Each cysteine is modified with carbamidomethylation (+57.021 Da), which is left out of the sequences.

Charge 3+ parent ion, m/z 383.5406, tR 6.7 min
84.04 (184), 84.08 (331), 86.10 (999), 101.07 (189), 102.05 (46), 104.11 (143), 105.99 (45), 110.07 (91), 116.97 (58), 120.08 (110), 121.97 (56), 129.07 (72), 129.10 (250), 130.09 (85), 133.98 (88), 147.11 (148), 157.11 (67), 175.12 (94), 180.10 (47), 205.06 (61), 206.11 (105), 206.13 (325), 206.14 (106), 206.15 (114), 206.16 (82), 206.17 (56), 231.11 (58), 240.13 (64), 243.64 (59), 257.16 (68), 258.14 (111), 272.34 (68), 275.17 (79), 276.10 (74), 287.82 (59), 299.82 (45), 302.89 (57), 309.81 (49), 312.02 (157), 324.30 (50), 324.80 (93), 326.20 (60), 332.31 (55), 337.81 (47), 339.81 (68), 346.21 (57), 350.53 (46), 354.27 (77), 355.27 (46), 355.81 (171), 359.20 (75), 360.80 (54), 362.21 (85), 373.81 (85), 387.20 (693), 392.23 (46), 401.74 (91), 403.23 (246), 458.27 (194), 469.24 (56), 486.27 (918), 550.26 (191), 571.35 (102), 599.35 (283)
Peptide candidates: {"RTEVLM[Oxidation]GAQK": 0.99}
Formula: C47H85N15O16S
Precursor error: -1.7 ppm
Intensity explained: 64%
Cleavages seen: 7 of 9
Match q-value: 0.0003
Protein's organism: Mus musculus
Neutral mass: 1147.600 Da
Stretches of unproven order: R1-E3
Assignments:
84.04 184 immonium E-H2O
84.08 331 immonium K-NH3
86.10 999 immonium L/I
101.07 189 immonium Q
102.05 46 immonium E
104.11 143 ?
105.99 45 ?
110.07 91 ?
116.97 58 ?
120.08 110 ?
121.97 56 ?
129.07 72 int(GA)
129.10 250 y1-H2O
130.09 85 y1-NH3
133.98 88 ?
147.11 148 y1
157.11 67 ?
175.12 94 ?
180.10 47 ?
205.06 61 int(M[Oxidation]G)
206.11 105 ?
206.13 325 ?
206.14 106 ?
206.15 114 ?
206.16 82 ?
206.17 56 ?
231.11 58 ?
240.13 64 ?
243.64 59 b4(2+)
257.16 68 y2-H2O
258.14 111 y2-NH3
272.34 68 ?
275.17 79 y2
276.10 74 int(M[Oxidation]GA)
287.82 59 ?
299.82 45 ?
302.89 57 ?
309.81 49 ?
312.02 157 ?
324.30 50 ?
324.80 93 ?
326.20 60 ?
332.31 55 ?
337.81 47 ?
339.81 68 ?
346.21 57 y3
350.53 46 ?
354.27 77 ?
355.27 46 ?
355.81 171 ?
359.20 75 a3
360.80 54 ?
362.21 85 precursor-CH4SO(3+)
373.81 85 ?
387.20 693 b3
392.23 46 ?
401.74 91 ?
403.23 246 y4
458.27 194 a4
469.24 56 b4-NH3
486.27 918 b4
550.26 191 y5
571.35 102 a5
599.35 283 b5

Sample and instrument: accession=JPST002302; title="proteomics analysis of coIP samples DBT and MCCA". The sample material stems from Mus musculus. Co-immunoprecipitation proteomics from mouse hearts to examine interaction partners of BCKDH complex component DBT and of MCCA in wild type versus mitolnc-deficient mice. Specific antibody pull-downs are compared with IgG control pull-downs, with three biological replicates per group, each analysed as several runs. The sample: treatment: anti-DBT antibody pull-down. Enzyme used for proteolysis: trypsin. MS/MS on Q Exactive, fragmentation by HCD.